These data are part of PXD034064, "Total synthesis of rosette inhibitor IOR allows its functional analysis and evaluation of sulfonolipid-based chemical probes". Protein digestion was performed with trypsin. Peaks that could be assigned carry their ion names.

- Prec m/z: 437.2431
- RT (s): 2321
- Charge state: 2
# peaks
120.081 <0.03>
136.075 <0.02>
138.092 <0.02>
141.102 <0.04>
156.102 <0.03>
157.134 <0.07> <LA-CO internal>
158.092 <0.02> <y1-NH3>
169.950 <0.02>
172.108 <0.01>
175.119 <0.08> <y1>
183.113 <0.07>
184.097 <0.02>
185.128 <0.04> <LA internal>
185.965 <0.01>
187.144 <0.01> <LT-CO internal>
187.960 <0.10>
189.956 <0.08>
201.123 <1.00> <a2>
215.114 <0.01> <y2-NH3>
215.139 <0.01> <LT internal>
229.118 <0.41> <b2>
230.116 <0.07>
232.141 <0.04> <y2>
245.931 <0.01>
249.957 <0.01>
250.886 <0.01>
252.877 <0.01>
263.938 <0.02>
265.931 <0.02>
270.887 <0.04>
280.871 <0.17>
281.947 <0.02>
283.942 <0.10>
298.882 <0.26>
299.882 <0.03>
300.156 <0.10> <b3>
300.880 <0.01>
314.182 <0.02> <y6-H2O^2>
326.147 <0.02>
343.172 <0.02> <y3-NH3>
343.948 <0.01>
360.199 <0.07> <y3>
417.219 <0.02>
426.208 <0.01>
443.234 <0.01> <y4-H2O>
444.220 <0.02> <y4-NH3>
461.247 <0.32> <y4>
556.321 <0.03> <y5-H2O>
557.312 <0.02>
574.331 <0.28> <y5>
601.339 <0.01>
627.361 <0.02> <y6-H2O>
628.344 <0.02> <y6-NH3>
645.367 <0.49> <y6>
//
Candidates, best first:
  DLALTQGR, probability 99%
PTMs: none; Elemental formula: C36H64N12O13; Intensity explained: 70%; Cleavages seen: 6 of 7; Protein match: Dynein heavy chain, cytoplasmic (PTSG_06350, F2UCN3); Position in protein: 3994-4001; Taxon: Salpingoeca rosetta